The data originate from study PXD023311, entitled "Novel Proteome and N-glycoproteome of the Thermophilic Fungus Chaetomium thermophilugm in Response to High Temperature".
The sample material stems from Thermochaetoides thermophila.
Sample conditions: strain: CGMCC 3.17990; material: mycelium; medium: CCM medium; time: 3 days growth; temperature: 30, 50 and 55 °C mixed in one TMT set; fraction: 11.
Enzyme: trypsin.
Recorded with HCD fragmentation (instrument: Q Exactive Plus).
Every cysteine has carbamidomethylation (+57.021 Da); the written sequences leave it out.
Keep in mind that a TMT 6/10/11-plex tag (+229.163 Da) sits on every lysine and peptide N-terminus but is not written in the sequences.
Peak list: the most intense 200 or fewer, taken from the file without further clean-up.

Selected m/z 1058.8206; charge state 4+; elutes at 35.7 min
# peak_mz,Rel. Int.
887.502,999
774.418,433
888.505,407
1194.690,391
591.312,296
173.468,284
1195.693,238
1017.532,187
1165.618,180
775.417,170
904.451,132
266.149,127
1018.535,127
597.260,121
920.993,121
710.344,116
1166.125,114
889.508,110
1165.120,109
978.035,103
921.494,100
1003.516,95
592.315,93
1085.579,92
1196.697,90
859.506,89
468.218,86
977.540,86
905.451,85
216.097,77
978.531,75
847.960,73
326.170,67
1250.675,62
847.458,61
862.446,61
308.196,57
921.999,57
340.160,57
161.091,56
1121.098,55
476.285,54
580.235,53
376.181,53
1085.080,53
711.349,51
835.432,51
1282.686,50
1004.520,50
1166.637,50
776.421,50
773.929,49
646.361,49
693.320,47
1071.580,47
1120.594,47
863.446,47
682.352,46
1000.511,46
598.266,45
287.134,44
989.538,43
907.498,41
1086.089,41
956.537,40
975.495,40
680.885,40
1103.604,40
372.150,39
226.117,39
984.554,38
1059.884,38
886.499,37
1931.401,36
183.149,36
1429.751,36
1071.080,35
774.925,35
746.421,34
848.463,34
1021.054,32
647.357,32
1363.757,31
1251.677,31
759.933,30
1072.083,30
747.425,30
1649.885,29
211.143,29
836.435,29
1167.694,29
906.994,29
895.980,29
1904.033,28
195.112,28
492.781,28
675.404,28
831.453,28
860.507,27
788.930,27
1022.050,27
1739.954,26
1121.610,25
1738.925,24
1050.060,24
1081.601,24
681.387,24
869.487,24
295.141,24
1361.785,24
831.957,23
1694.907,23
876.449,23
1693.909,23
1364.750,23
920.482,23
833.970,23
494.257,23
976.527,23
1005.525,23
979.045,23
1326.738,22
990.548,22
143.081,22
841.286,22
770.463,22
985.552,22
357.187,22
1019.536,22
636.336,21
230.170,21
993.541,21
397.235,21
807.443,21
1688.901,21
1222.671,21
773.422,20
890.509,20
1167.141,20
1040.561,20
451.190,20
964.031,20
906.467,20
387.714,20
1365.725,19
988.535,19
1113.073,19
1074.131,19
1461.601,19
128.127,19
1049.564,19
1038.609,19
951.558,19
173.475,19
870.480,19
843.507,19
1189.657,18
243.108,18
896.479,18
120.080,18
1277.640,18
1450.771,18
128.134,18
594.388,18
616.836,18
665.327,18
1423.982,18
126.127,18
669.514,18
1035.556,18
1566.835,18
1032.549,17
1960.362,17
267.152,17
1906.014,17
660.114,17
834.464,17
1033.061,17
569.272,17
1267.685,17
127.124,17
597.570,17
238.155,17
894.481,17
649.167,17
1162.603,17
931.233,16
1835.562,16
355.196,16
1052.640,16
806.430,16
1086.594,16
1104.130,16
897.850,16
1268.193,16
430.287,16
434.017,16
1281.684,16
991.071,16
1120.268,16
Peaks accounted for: imm(F) = 120.080, tag reporter = 126.127, tag reporter = 127.124, tag reporter = 128.127, tag reporter = 128.134, y2-H2O = 143.081, y2 = 161.091, int(SGA) = 216.097, intact tag = 230.170, int(PPA) = 266.149, int(PPA) 13C = 267.152, int(SGAA) = 287.134, int(LPP) = 308.196, int(PID) = 326.170, int(PQN) = 340.160, int(NQE) = 372.150, y5 = 376.181, b2 = 430.287, int(PQNQ) = 468.218, int(PPAPI) = 476.285, int(PAPID) = 494.257, int(PPAPID) = 591.312, int(PPAPID) 13C = 592.315, int(PQNQE) = 597.260, int(PQNQE) 13C = 598.266, y7 = 636.336, b4 = 646.361, int(PQNQEL) = 710.344, int(PQNQEL) 13C = 711.349, a5 = 746.421, a5 13C = 747.425, int(PSIDK) = 770.463, b5 = 774.418, b5 13C = 775.417, b5 13C2 = 776.421, a6 = 859.506, a6 13C = 860.507, b6-H2O = 869.487, b6 = 887.502, b6 13C = 888.505, b6 13C2 = 889.508, b6 13C3 = 890.509, int(PSIDKW) = 956.537, b7 = 984.554, b7 13C = 985.552, y17^2 = 1032.549, b8 = 1081.601, y20^2 = 1165.120, y20^2 13C = 1165.618, y20^2 13C2 = 1166.125, b9 = 1194.690, b9 13C = 1195.693, b9 13C2 = 1196.697, y10 = 1326.738, y14 = 1738.925, b15 = 1904.033
Match: ISSEQLPPLPQNQELPPAPIDPSIDKWFFISGAAA - 0.90
Modifications: only the fixed ones; Elemental formula: C191[13C]8H305N43[15N]2O56; Matched intensity: 52%; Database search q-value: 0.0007; Taxon: Chaetomium thermophilum; Precursor neutral mass: 4231.253 Da